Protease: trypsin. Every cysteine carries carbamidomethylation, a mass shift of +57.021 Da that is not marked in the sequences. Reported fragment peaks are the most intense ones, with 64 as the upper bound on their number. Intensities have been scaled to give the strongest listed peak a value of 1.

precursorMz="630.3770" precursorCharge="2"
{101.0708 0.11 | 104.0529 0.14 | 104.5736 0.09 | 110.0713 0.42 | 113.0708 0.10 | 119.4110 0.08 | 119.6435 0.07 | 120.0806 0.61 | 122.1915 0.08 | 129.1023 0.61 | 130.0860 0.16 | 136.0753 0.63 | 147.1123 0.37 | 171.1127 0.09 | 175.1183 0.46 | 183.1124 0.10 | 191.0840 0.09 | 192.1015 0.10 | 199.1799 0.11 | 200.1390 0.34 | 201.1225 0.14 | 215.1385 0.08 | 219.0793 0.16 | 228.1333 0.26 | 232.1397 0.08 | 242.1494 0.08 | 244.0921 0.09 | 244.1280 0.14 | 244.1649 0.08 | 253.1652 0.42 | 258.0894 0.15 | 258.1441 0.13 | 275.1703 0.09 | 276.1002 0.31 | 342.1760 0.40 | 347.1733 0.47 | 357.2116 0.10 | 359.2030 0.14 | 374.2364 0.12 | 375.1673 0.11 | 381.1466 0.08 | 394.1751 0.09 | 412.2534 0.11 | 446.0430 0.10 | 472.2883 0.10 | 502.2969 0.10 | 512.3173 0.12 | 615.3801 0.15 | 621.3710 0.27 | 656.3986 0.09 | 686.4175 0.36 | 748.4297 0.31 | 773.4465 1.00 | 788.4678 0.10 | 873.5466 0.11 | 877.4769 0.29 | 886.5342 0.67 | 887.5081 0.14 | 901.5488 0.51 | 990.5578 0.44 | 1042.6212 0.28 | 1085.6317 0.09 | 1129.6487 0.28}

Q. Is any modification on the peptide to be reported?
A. Negative.

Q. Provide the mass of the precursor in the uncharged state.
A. (m/z − 1.00728) × 2 = 1258.739 Da.

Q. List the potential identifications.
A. IRLEYIIPSR
How sure: 99%

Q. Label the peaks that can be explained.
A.
175.1183 y1+
359.2030 y3+
472.2883 y4+
748.4297 y6+
877.4769 y7+
990.5578 y8+
512.3173 b4+
788.4678 b6+
901.5488 b7+
1085.6317 b9+
342.1760 y3-NH3+
253.1652 b2-NH3+
621.3710 precursor-H2O++
136.0753 Y immonium

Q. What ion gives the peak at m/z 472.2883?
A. At m/z 472.2883: y4+, corresponding to the last 4 residues (IPSR), charge 1+.

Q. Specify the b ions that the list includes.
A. b4, b6, b7 and b9.